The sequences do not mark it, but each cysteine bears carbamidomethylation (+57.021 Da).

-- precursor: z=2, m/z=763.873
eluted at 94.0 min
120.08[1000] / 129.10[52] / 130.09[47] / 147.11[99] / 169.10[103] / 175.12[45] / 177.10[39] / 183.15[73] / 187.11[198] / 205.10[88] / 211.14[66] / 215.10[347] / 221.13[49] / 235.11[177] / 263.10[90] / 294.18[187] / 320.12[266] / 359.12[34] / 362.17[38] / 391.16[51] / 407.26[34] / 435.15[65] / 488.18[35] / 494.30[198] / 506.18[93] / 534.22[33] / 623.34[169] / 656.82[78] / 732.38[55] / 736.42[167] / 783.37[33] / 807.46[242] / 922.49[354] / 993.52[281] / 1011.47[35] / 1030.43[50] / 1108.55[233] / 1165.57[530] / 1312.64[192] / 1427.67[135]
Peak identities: 120.08 (imm. F); 129.10 (y1-H2O); 130.09 (y1-NH3); 147.11 (y1); 177.10 (int FG-CO); 187.11 (a2); 205.10 (int FG); 215.10 (b2); 235.11 (int DF-CO); 263.10 (int DF); 294.18 (y2); 320.12 (int DFG); 359.12 (int GDAD); 362.17 (b3); 391.16 (int FGDA); 407.26 (y3); 435.15 (int DFGD); 494.30 (y4); 534.22 (b5); 623.34 (y5); 656.82 (y12^2); 736.42 (y6); 807.46 (y7); 922.49 (y8); 993.52 (y9); 1108.55 (y10); 1165.57 (y11); 1312.64 (y12); 1427.67 (y13)
Interpretation: VDFGDADALESIFK
Estimated confidence: 0.99
Mods: none
Molecular formula: C69H103N15O24
Intensity explained: 89%
Cleavages seen: 13 of 13
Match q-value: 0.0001
Precursor neutral mass: 1525.731 Da
Order not fixed by the main ion series: none

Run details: Source organism: Marchantia polymorpha. The sample was digested using trypsin. MS2 spectra: HCD, acquired on Q Exactive Plus.